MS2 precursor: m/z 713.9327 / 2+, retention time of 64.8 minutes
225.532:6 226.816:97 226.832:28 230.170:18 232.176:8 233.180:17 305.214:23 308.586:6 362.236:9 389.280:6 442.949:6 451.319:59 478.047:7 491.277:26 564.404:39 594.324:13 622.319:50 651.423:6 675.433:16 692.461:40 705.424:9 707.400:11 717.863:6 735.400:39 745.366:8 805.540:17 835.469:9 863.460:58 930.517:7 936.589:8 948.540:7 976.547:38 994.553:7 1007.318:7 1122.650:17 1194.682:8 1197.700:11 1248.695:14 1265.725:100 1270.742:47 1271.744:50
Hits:
1. (tmtpro)-GQ(deam)MIQLK(tmtpro), probability 99%
Mods: a TMTpro tag on the N-terminus, deamidation on Q2 and a TMTpro tag on K7; Calculated monoisotopic mass: 1425.8511 Da; Intensity explained: 47%; Bonds covered: 6 of 6; Precursor neutral mass: 1425.851 Da
Assignments:
305.214 whole tag
362.236 b1
451.319 y1
491.277 b2
564.404 y2
594.324 a3
622.319 b3
675.433 y3-NH3
692.461 y3
705.424 prec-NH3(2+)
735.400 b4
805.540 y4
835.469 a5
863.460 b5
936.589 y5
976.547 b6

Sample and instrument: Digest: trypsin. Data acquired on Orbitrap Fusion Lumos.